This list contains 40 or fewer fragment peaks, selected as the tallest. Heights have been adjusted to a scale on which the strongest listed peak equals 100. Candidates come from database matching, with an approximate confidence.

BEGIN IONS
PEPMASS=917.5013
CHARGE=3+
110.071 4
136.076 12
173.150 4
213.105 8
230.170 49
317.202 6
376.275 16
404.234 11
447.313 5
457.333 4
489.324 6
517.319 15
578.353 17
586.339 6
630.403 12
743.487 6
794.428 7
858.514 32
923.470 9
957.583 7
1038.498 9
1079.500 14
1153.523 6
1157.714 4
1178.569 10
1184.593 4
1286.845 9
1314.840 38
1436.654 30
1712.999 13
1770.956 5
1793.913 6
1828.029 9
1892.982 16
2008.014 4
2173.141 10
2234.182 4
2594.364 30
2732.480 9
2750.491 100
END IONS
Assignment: [TMT6plex]-SSILLDVK[TMT6plex]PWDDETDMAK[TMT6plex] [high, 99%]
PTMs: a TMT 6/10/11-plex tag on the N-terminus, a TMT 6/10/11-plex tag on K8 and a TMT 6/10/11-plex tag on K18
Formula: C114[13C]12H203N24[15N]3O38S
Error: +0.1 ppm
Explained intensity: 80%
From protein: Elongation factor 1-beta (EEF1B2, P24534)
Protein positions: 140-157
Protein's organism: Homo sapiens
Order not fixed by the main ion series: P9-W10, T14-D15
Labelled peaks:
230.17	cleaved tag
317.20	b1
376.28	y1
404.23	b2
447.31	y2
457.33	int VK[TMT6plex]
489.32	a3
517.32	b3
578.35	y3
630.40	b4
743.49	b5
794.43	y5
858.51	b6
923.47	y6
957.58	b7
1038.50	y7
1153.52	y8
1286.85	a8
1314.84	b8
1436.65	y10
1713.00	b11
1793.91	y11
1828.03	b12
1892.98	y12
2008.01	y13
2173.14	b15
2234.18	y15
2750.49	parent

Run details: The sample was sourced from Homo sapiens. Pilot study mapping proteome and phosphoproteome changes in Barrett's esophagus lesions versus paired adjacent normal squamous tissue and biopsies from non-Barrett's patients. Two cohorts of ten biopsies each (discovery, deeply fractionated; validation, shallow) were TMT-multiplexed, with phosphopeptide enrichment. Digested with trypsin. Instrument for these spectra: Q Exactive HF-X. Fragments with a clear isotope pattern were recalculated as singly charged ions.